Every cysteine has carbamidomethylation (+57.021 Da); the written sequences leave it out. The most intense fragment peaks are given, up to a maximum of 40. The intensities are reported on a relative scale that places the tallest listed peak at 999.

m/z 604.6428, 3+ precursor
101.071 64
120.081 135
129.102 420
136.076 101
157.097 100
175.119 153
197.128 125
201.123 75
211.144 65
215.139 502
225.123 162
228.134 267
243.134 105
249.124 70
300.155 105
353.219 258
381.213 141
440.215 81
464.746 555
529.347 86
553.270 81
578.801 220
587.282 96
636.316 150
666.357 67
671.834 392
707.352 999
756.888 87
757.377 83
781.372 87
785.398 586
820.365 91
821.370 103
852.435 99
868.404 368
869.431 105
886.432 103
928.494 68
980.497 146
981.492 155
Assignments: GV-CO internal (129.102), GV internal (157.097), y1 (175.119), a2 (215.139), b2-H2O (225.123), GVA internal (228.134), b2 (243.134), b3 (300.155), b4-H2O (381.213), y7²⁺ (464.746), y9²⁺ (578.801), y10²⁺ (636.316), y11²⁺ (671.834), y12²⁺ (707.352), y13²⁺ (756.888), y14²⁺ (785.398), b10 (981.492)
Assignment: ELGVAADIDPEREIER [firm]
Monoisotopic mass: 1810.9061 Da
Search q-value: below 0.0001
Residues whose order the peaks leave open: E1-L2, I8-D9, E11-E15

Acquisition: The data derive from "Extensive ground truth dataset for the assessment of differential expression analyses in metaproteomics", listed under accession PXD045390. Enzyme: trypsin. Fragmentation: HCD; instrument: Orbitrap Exploris 480.